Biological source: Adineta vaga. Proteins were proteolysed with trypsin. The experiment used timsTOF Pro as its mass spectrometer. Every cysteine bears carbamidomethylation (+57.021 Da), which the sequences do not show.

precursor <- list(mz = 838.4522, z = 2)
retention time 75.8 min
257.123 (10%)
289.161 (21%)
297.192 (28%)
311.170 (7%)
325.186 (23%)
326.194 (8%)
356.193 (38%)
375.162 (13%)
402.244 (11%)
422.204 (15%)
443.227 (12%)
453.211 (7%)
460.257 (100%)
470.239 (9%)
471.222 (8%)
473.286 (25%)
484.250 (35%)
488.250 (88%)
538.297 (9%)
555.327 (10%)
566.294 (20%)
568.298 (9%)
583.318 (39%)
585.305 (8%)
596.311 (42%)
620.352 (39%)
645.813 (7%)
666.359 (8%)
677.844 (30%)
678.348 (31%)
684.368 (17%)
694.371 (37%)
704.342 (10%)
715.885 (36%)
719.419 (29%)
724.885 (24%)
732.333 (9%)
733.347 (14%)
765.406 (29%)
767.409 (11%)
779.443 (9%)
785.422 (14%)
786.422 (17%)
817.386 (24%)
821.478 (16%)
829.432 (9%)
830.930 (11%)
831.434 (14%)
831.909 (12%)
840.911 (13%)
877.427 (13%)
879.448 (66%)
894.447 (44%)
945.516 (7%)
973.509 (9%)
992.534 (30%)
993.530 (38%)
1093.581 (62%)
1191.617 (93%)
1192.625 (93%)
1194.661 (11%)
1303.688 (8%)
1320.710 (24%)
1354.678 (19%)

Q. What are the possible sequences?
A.
1) NLQQVTLCVFALNR [secure, 99%]

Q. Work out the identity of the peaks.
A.
- y2, 289.16
- y3, 402.24
- y4, 473.29
- y5, 620.35
- y6, 719.42
- y7, 879.45
- y8, 992.53
- y9, 1093.58
- y11, 1320.71
- y12^2, 724.89
- b3, 356.19
- b4, 484.25
- b5, 583.32
- b6, 684.37
- y11-NH3, 1303.69
- y12-H2O^2, 715.89
- b5-NH3, 566.29
- b6-H2O, 666.36
- b7-H2O, 779.44
- a5, 555.33
- QQ internal, 257.12

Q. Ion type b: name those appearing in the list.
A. b3, b4, b5 and b6.

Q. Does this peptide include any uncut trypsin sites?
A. No missed cleavages.